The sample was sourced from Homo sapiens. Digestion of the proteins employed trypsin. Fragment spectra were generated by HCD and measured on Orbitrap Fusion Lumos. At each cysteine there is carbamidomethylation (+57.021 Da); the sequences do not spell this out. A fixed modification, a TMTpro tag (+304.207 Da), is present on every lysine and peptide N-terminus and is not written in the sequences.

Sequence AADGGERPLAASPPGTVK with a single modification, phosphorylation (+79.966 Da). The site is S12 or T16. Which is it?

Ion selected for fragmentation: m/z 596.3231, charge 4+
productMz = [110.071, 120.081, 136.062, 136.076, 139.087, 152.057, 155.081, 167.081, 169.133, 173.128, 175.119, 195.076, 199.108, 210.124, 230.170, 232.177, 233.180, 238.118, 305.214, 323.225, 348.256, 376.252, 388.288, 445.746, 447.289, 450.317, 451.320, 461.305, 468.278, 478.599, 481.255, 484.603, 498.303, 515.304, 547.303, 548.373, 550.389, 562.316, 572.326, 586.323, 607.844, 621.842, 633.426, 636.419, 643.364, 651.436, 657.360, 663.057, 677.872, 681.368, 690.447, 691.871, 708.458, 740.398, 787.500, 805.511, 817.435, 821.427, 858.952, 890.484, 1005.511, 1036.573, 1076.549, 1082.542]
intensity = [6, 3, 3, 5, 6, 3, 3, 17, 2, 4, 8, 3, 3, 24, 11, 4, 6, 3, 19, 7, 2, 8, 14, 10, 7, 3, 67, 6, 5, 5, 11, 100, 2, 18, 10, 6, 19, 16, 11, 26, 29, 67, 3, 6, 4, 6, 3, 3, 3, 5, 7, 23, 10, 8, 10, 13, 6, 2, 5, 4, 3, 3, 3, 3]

S12 bears the modification, and the peptide is AADGGERPLAAS[Phospho]PPGTVK. Ion(s) y3 at 651.436, y4 at 708.458 and y5 at 805.511: match for S12, no match for T16.

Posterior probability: 99%
Peak identities: 451.320: y1; 550.389: y2; 651.436: y3; 708.458: y4; 805.511: y5; 376.252: b1; 447.289: b2; 562.316: b3; 481.255: b7²⁺; 586.323: b9²⁺; 621.842: b10²⁺; 657.360: b11²⁺; 633.426: y3-H2O; 690.447: y4-H2O; 787.500: y5-H2O; 691.871: b12-H3PO4²⁺; 740.398: b13-H3PO4²⁺; 817.435: b15-H3PO4²⁺; 348.256: a1; 155.081: internal-PG; 305.214: cleaved tag